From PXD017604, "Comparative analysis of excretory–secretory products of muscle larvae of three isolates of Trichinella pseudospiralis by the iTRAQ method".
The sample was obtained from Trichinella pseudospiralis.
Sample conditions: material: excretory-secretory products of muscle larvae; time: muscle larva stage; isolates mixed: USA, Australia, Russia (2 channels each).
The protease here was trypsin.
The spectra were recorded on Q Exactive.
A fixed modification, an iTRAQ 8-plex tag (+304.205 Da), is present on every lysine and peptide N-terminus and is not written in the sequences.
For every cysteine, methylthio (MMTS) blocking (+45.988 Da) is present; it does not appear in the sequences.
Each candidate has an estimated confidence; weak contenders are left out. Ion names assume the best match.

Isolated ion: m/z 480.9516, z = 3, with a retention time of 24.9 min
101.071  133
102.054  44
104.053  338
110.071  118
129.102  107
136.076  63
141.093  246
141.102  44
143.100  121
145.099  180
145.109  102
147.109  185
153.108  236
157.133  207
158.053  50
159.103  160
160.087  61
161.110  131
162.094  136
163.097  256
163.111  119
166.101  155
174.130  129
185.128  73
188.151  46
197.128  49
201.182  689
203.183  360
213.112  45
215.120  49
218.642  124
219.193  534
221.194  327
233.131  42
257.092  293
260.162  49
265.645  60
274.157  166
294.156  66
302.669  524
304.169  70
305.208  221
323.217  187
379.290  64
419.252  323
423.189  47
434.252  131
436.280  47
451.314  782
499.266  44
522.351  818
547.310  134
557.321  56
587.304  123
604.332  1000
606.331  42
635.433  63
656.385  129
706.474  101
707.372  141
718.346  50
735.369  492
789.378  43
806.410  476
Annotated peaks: 451.314: y1 +K; 522.351: y2 +A; 635.433: y3 +L; 706.474: y4 +A; 419.252: b1 +N; 547.310: b2 +Q; 604.332: b3 +G; 735.369: b4 +M; 806.410: b5 +A; 587.304: b3-17; 718.346: b4-17; 789.378: b5-17; 707.372: a4; 101.071: imm Q; 104.053: imm M; 305.208: tag ion
Call: NQGMALAK
Match confidence: almost certain, 99%
Modifications: only the fixed ones
Chemical formula: C48[13C]14H109N17[15N]2O17S
Precursor error: -3.5 ppm
Backbone bonds with an ion: 7 of 7
Protein: Malate dehydrogenase, cytoplasmic (MDH1, A0A0V0Y2S0)
Location: 109-116
Organism: Trichinella pseudospiralis
Observed mass: 1439.833 Da